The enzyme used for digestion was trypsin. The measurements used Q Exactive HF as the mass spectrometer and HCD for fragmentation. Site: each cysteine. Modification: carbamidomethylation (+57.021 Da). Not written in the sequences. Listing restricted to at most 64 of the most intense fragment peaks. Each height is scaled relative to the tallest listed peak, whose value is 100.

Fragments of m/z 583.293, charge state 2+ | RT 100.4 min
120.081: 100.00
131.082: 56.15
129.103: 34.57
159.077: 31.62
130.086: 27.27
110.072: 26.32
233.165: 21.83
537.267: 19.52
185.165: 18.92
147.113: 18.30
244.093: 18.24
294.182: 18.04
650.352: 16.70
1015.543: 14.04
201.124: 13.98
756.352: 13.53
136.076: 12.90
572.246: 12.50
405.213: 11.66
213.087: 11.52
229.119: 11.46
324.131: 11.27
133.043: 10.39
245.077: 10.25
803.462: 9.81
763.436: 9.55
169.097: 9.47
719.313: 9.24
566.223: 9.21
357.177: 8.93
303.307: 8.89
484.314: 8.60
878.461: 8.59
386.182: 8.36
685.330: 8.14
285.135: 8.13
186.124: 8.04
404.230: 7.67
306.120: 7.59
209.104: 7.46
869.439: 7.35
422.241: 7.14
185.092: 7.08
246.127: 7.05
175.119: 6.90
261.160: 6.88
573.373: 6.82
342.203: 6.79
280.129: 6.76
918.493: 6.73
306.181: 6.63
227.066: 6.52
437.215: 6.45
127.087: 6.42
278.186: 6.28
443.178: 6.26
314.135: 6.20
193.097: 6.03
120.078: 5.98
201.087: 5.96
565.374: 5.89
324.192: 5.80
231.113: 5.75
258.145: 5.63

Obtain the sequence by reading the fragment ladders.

Neutral precursor mass: 1164.571 Da, from m/z 583.293 at charge 2+.

y series, read from the C-terminus, starting from water plus a proton (19.018):
y1 147.113: +128.095 = K
y2 294.182: +147.069 = F
y3 422.241: +128.059 = Q
y4 537.267: +115.026 = D
y5 650.352: +113.085 = L/I
y6 763.436: +113.084 = L/I
y7 878.461: +115.025 = D
Between the last y ion and the whole peptide (MH+): 287.12 = maybe T + W; order not shown

From these steps alone: [gap 287.12]DLLDQFK. I and L are not distinguished.

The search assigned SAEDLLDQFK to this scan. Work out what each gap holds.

SAE accounts for the 287.12 gap (calc. 287.112).
Total: 1164.566 Da calculated, 1164.571 Da from the precursor.

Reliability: 0.99
Assignments: 120.08 [imm(F)], 129.10 [y1-H2O], 130.09 [y1-NH3], 131.08 [a2], 147.11 [y1], 159.08 [b2], 294.18 [y2], 342.20 [internal-DLL], 357.18 [internal-LDQ], 404.23 [y3-H2O], 405.21 [y3-NH3], 422.24 [y3], 537.27 [y4], 650.35 [y5], 763.44 [y6], 878.46 [y7]